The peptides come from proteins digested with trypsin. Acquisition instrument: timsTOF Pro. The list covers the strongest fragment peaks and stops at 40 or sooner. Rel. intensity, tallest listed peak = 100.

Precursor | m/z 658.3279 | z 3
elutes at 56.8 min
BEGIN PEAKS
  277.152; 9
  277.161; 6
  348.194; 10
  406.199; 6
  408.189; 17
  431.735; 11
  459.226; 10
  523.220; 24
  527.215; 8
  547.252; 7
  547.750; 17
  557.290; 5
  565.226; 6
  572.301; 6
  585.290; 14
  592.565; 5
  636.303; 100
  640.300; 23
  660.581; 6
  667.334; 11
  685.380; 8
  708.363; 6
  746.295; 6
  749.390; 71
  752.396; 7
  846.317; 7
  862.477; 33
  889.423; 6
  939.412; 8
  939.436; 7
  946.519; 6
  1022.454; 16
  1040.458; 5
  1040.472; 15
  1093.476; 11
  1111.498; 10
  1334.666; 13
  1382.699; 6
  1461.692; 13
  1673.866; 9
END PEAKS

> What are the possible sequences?
LYAYEPSDTALLLDNM[Oxidation]K (almost certain)

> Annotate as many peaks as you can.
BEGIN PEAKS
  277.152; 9 b2
  277.161; 6 none
  348.194; 10 b3
  406.199; 6 none
  408.189; 17 y3
  431.735; 11 y7(2+)
  459.226; 10 none
  523.220; 24 y4
  527.215; 8 int(YAYE)
  547.252; 7 none
  547.750; 17 none
  557.290; 5 none
  565.226; 6 none
  572.301; 6 y5-CH4SO
  585.290; 14 int(PSDTAL)
  592.565; 5 none
  636.303; 100 y5
  640.300; 23 b5
  660.581; 6 none
  667.334; 11 y12(2+)
  685.380; 8 none
  708.363; 6 none
  746.295; 6 none
  749.390; 71 y6
  752.396; 7 none
  846.317; 7 none
  862.477; 33 y7
  889.423; 6 none
  939.412; 8 b8
  939.436; 7 none
  946.519; 6 none
  1022.454; 16 b9-H2O
  1040.458; 5 b9
  1040.472; 15 none
  1093.476; 11 b10-H2O
  1111.498; 10 b10
  1334.666; 13 none
  1382.699; 6 none
  1461.692; 13 none
  1673.866; 9 none
END PEAKS

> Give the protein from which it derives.
Anterior gradient 2, protein disulphide isomerase family member (AGR2, F1N3J3), residues 149 to 165.

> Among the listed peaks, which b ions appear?
b2, b3, b5, b8, b9 and b10.

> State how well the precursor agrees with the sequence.
The m/z should be 658.3239 in theory, so the error is +6.0 ppm.